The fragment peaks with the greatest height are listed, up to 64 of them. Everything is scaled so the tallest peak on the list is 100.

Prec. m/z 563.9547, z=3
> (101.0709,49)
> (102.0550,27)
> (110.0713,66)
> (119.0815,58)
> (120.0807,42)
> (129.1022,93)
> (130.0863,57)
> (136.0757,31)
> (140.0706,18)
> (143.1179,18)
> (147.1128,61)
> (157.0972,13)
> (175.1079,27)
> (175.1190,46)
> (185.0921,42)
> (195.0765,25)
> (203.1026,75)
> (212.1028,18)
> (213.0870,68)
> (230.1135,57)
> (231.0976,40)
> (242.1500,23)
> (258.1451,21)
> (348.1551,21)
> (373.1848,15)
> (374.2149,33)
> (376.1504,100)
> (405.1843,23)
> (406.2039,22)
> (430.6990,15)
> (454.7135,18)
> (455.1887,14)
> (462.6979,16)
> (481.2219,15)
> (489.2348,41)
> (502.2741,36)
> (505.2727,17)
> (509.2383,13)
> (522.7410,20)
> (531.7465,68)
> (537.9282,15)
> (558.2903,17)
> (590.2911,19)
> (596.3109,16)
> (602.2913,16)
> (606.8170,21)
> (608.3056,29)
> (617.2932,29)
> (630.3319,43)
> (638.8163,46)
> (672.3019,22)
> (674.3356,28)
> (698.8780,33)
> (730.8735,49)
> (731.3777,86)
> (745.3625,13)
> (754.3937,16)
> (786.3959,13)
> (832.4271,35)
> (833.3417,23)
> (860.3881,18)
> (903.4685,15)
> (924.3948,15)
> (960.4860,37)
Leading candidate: [Delta:H(2)C(2)]-EGYLQIGATTQQAQR - strong
Precursor mass error: -3.5 ppm; Matched intensity: 43%; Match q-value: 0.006
Interpreted peaks: b3 376.15, y6 731.38, b2 213.09, GAT internal 230.11, imm. Q 101.07, y13-NH3++ 730.87, y1 175.12, y5 630.33, a2 185.09, b4 489.23, y9 960.49, y4 502.27, y7 832.43, y3 374.21, imm. Y 136.08, b5 617.29, imm. E 102.06, b2-H2O 195.08, IGA internal 242.15, a3 348.16, GAT-H2O internal 212.10, y8 903.47

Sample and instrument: Sample source (organism): Mus musculus. Recorded for this sample: material: blood plasma. Digestion was done with trypsin. Tandem mass spectra were obtained by HCD.